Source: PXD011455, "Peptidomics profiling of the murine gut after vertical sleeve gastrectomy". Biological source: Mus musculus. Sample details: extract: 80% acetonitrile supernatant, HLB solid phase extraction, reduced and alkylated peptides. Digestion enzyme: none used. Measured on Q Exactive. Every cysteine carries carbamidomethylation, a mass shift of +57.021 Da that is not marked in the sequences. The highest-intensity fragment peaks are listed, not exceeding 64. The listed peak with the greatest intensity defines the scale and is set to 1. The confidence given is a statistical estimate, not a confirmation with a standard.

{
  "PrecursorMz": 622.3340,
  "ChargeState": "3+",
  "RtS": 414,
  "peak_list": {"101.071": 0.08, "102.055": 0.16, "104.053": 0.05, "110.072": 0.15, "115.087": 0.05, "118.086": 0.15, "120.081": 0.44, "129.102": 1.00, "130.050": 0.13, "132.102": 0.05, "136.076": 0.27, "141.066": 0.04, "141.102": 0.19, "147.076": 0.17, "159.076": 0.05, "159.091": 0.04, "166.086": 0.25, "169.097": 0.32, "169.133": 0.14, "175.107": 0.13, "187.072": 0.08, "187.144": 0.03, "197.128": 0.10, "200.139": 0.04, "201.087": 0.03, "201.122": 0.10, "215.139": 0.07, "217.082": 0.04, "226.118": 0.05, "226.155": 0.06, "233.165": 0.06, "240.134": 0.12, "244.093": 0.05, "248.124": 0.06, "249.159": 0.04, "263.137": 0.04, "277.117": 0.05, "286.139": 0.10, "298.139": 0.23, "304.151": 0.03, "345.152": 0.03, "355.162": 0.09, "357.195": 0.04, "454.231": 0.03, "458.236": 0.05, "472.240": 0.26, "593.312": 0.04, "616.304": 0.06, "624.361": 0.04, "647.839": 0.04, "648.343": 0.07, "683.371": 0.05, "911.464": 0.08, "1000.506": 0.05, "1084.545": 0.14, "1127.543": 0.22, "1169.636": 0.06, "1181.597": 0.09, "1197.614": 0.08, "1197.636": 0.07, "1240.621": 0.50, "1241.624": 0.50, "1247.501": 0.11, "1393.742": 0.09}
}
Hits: {"ASKPMKPAASDLPVPAEGV": "fairly high"}
Modified residues: none
Mass error: +2.0 ppm
Intensity explained: 17%
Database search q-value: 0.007
Source protein: Caldesmon 1 (Cald1, E9QA15)
Position in protein: 666-684
Measured neutral mass: 1863.980 Da
Stretches of unproven order: A1-S2, K3-D11, P15-A16
Peak annotations: E immonium = 102.055, M immonium = 104.053, y1 = 118.086, b2-H2O = 141.066, b2 = 159.076, y2 = 175.107, y3-H2O = 286.139, y3 = 304.151, y5-H2O = 454.231, y5 = 472.240, b13^2 = 647.839, b11 = 1084.545, a12 = 1169.636, b12 = 1197.636, b14 = 1393.742